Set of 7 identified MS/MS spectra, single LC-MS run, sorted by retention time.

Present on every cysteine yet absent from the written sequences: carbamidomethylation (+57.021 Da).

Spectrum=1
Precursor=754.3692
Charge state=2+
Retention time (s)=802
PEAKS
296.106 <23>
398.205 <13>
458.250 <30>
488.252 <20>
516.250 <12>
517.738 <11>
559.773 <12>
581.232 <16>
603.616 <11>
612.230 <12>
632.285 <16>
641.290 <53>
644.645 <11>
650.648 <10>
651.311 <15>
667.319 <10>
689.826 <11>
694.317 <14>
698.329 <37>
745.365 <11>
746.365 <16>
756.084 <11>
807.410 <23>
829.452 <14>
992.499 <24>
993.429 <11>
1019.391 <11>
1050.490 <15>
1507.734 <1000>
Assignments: 488.252 -> y8-NH3 2+, 516.250 -> b4, 632.285 -> y10-H2O 2+, 641.290 -> y10 2+, 745.365 -> p-H2O 2+, 807.410 -> b6, 829.452 -> y7, 992.499 -> y8, 1050.490 -> b8
Putative peptide: IIECYKENPDVK, 0.90
Chemical formula: C66H106N16O22S
Calculated mass: 1506.7388 Da
Intensity explained: 13%

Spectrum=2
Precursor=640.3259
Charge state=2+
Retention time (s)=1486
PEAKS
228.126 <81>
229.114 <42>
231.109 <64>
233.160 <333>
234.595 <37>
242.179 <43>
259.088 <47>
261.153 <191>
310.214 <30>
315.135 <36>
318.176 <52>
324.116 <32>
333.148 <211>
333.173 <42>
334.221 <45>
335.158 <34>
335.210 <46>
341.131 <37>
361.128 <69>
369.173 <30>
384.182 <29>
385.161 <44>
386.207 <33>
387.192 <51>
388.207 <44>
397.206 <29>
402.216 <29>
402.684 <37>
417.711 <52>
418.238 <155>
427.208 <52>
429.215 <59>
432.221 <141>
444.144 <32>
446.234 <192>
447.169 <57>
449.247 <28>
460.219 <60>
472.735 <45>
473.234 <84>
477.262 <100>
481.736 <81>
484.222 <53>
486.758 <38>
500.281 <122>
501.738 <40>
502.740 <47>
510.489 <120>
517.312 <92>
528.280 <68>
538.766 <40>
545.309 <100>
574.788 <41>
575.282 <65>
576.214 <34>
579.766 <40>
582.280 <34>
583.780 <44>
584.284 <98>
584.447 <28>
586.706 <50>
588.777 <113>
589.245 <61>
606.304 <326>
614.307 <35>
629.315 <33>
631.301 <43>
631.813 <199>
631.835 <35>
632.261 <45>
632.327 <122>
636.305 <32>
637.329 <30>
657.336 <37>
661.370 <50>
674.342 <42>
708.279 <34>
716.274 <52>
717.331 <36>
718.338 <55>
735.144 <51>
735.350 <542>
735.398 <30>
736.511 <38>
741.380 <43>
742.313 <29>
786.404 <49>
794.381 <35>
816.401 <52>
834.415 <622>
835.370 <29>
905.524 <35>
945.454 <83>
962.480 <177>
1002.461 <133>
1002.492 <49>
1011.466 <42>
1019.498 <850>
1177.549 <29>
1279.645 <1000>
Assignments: 233.160 -> a2, 259.088 -> int(EE), 261.153 -> b2, 318.176 -> b3, 417.711 -> y8 2+, 429.215 -> b4-NH3, 432.221 -> int(FGQV), 446.234 -> b4, 472.735 -> y9-H2O 2+, 473.234 -> y9-NH3 2+, 477.262 -> y5, 481.736 -> y9 2+, 501.738 -> y10-NH3 2+, 517.312 -> a5, 528.280 -> b5-NH3, 545.309 -> b5, 574.788 -> y11-H2O 2+, 575.282 -> y11-NH3 2+, 583.780 -> y11 2+, 606.304 -> y6, 631.813 -> p-NH3 2+, 657.336 -> b6-NH3, 674.342 -> b6, 717.331 -> y7-H2O, 718.338 -> y7-NH3, 735.350 -> y7, 816.401 -> y8-H2O, 834.415 -> y8, 945.454 -> y9-NH3, 962.480 -> y9, 1002.461 -> y10-NH3, 1019.498 -> y10, 1279.645 -> p
Putative peptide: LFGQVEEGSSVK, 0.99
Chemical formula: C56H90N14O20
Calculated mass: 1278.6456 Da
Intensity explained: 64%

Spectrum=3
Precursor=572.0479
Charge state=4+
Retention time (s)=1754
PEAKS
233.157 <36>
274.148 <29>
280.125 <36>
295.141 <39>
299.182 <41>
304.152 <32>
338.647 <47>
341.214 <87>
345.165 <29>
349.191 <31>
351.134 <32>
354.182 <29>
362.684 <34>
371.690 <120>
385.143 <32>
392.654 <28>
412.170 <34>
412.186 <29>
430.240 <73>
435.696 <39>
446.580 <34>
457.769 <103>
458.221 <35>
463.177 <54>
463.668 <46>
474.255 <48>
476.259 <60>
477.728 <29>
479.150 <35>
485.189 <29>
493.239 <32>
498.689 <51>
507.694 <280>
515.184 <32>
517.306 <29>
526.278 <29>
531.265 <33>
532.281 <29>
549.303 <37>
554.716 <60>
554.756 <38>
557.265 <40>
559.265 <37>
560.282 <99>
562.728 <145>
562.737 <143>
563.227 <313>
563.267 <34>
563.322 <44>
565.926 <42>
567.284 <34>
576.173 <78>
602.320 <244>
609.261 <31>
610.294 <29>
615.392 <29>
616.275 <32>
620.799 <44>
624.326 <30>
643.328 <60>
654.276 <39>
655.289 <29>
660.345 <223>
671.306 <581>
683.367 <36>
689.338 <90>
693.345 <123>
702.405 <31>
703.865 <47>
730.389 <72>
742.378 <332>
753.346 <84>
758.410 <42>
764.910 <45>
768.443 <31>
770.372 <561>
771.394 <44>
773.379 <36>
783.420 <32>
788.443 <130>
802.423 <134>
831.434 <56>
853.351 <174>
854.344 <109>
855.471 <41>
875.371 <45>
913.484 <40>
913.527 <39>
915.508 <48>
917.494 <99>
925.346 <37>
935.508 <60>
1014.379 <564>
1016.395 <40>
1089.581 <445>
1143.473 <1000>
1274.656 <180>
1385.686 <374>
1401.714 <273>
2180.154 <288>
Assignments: 341.214 -> int(VIQ), 354.182 -> b3-NH3, 430.240 -> int(PGFK), 476.259 -> y4, 557.265 -> b5, 602.320 -> y11 2+, 643.328 -> y6-NH3, 654.276 -> b6-NH3, 660.345 -> y6, 671.306 -> b6, 693.345 -> y13-NH3 2+, 742.378 -> a7, 753.346 -> b7-NH3, 758.410 -> y14 2+, 770.372 -> b7, 788.443 -> y7, 917.494 -> y8-H2O, 935.508 -> y8, 1089.581 -> y10, 1274.656 -> y12, 1385.686 -> y13-NH3
Putative peptide: VDREGNVIQANPGFKPSSEIK, 0.90
Chemical formula: C99H161N29O33
Calculated mass: 2284.1812 Da
Intensity explained: 38%

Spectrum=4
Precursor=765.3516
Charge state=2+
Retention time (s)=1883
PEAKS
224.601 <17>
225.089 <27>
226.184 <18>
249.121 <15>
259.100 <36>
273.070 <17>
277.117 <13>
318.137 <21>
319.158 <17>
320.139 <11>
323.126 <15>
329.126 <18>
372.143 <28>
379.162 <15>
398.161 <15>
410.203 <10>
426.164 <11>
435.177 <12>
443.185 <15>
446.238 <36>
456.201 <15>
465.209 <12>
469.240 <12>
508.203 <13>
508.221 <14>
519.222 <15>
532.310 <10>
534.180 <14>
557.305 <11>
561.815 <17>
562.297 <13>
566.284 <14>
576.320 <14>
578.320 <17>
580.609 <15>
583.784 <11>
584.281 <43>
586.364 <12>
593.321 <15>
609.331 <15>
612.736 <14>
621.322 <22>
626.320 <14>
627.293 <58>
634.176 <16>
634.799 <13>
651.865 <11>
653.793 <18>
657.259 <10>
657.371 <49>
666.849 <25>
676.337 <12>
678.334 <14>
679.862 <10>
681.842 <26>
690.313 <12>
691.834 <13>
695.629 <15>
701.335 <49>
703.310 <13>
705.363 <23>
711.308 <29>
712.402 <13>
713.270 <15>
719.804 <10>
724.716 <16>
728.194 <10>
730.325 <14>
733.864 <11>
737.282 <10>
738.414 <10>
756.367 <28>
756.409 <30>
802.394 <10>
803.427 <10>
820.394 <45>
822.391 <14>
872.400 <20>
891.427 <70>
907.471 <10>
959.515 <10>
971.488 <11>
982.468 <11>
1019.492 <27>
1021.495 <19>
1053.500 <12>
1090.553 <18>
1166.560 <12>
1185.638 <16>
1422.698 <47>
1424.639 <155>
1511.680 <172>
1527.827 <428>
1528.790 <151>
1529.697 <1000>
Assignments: 249.121 -> a2, 277.117 -> b2, 576.320 -> y4, 583.784 -> y9 2+, 627.293 -> y10 2+, 691.834 -> y11-H2O 2+, 705.363 -> y5, 802.394 -> y6-H2O, 820.394 -> y6, 891.427 -> y7, 1019.492 -> y8, 1166.560 -> y9, 1529.697 -> p
Putative peptide: EFSFQADECLRK, 0.90
Chemical formula: C66H100N18O22S
Calculated mass: 1528.6980 Da
Intensity explained: 37%

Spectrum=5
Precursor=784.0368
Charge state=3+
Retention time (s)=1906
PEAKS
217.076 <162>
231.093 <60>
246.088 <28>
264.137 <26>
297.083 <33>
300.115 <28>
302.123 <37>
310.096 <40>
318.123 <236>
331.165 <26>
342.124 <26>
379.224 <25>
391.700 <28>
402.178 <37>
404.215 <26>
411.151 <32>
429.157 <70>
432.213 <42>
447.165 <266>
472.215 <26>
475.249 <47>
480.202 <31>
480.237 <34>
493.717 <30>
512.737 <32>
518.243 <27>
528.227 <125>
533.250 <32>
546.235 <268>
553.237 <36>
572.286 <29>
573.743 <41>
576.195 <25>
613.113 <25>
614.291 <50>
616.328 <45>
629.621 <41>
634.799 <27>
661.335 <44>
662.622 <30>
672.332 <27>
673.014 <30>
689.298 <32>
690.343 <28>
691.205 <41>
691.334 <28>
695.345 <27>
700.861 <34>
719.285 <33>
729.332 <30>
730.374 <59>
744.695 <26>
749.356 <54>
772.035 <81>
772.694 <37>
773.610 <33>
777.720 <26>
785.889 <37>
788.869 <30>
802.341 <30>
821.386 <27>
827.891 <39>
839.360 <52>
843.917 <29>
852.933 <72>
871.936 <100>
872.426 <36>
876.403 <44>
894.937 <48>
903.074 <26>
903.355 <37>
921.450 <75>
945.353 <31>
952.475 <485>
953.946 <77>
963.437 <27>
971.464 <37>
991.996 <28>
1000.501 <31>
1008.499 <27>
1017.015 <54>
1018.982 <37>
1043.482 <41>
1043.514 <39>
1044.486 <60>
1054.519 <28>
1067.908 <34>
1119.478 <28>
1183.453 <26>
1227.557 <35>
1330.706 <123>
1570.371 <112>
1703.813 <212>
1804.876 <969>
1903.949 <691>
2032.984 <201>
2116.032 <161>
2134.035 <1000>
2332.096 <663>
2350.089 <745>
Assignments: 300.115 -> b3-H2O, 318.123 -> b3, 404.215 -> y3, 429.157 -> b4-H2O, 447.165 -> b4, 518.243 -> a5, 528.227 -> b5-H2O, 533.250 -> y4, 546.235 -> b5, 616.328 -> y10 2+, 730.374 -> y12 2+, 785.889 -> y13-H2O 2+, 843.917 -> y14-NH3 2+, 952.475 -> y16 2+, 1008.499 -> y17-NH3 2+, 1017.015 -> y17 2+, 1119.478 -> b10, 1330.706 -> y11, 1703.813 -> y14, 1804.876 -> y15, 1903.949 -> y16, 2032.984 -> y17, 2116.032 -> y18-H2O, 2134.035 -> y18
Putative peptide: SETEVTDEEVEAEIKKEQEK, 0.99
Chemical formula: C97H160N24O43
Calculated mass: 2349.1071 Da
Intensity explained: 54%

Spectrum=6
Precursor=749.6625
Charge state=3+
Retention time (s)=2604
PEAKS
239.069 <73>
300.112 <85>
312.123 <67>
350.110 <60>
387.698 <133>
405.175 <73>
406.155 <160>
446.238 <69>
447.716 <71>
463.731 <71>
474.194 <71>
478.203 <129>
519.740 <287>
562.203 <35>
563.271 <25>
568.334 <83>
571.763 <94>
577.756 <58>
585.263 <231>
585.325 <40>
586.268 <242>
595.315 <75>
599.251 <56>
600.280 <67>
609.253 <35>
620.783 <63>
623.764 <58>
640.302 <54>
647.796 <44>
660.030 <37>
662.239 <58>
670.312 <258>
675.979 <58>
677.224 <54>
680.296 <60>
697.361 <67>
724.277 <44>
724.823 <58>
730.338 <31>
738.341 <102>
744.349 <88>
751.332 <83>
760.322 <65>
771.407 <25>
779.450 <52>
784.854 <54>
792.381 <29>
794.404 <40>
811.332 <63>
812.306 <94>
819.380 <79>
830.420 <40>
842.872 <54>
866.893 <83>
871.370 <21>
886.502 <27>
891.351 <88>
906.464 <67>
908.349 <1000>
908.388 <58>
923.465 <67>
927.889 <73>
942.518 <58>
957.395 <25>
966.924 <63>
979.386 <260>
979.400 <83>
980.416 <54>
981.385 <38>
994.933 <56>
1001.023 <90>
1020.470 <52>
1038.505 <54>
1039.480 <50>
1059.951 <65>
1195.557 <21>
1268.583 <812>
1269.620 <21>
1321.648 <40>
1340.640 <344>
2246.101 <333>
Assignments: 406.155 -> y7 2+, 478.203 -> y4, 519.740 -> b11 2+, 585.263 -> b12 2+, 595.315 -> b6, 609.253 -> y5, 670.312 -> b14 2+, 677.224 -> int(PSDMMD), 724.277 -> y6, 891.351 -> y8-NH3, 908.349 -> y8, 923.465 -> b10, 979.400 -> y9, 1020.470 -> b11-H2O, 1038.505 -> b11, 1268.583 -> b13
Putative peptide: TAVSHVEAGADMVAPSDMMDGR, 0.90
Chemical formula: C90H147N27O34S3
Calculated mass: 2245.9766 Da
Intensity explained: 42%

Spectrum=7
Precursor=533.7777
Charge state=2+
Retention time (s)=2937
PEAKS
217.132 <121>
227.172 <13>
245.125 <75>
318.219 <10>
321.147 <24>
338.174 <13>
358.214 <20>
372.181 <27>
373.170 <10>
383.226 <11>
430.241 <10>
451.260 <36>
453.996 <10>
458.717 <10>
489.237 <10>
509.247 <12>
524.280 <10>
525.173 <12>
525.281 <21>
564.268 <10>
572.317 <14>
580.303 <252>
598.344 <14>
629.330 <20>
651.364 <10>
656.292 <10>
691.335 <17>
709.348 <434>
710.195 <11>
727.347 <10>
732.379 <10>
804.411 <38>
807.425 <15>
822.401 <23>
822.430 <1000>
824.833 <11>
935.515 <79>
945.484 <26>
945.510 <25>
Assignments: 227.172 -> int(IL), 358.214 -> b3, 451.260 -> y3, 580.303 -> y4, 691.335 -> y5-H2O, 709.348 -> y5, 822.430 -> y6, 935.515 -> y7
Putative peptide: MILEEIYR, 0.99
Chemical formula: C48H79N11O14S
Calculated mass: 1065.5529 Da
Intensity explained: 74%

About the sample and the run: Proteolysis was carried out with trypsin.